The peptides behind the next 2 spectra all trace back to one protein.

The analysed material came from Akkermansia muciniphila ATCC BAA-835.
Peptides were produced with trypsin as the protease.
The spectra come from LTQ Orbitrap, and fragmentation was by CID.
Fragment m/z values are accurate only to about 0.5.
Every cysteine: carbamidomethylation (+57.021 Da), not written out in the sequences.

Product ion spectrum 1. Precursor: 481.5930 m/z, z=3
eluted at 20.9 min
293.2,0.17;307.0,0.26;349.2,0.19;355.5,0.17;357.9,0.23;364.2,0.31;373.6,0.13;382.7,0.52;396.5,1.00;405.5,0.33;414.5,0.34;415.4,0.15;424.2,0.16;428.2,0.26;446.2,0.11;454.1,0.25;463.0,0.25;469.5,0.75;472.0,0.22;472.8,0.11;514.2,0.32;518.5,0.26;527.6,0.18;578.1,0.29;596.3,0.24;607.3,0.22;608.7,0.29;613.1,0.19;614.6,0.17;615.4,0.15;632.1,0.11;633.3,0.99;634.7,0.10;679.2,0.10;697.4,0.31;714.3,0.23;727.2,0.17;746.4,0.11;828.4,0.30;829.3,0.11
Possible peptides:
- RAEAPATLDETLR (prob. 99%)
Annotated peaks: 349.2 is b7++, 373.6 is y6++, 424.2 is y7++, 428.2 is b4+, 596.3 is b6+, 608.7 is y11++, 633.3 is y5+, 697.4 is b7+, 746.4 is y6+

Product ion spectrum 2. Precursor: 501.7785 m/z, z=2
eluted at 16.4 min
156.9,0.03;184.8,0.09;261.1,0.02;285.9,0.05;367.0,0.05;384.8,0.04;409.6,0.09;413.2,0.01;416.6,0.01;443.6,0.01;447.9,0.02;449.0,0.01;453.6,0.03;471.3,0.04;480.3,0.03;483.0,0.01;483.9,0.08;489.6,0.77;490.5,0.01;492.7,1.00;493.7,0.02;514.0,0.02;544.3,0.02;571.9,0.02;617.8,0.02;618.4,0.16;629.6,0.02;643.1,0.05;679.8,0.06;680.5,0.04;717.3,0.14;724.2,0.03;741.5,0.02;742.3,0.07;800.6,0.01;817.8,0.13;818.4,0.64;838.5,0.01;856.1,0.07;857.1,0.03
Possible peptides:
- AITVEEVNK (prob. 99%)
Annotated peaks: 156.9 is a2+, 184.8 is b2+, 261.1 is y2+, 285.9 is b3+, 367.0 is b4-H2O+, 409.6 is y7++, 492.7 is precursor-H2O++, 514.0 is b5+, 618.4 is y5+, 643.1 is b6+, 717.3 is y6+, 724.2 is b7-H2O+, 742.3 is b7+, 818.4 is y7+, 856.1 is b8+, 857.1 is b8+ M+1

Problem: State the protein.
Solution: Peptidase M16 domain protein (Amuc_0576, B2UPD6).

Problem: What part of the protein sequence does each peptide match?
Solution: RAEAPATLDETLR (706-718), AITVEEVNK (883-891).

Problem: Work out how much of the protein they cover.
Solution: Out of 1442 residues, 22; that is 2%.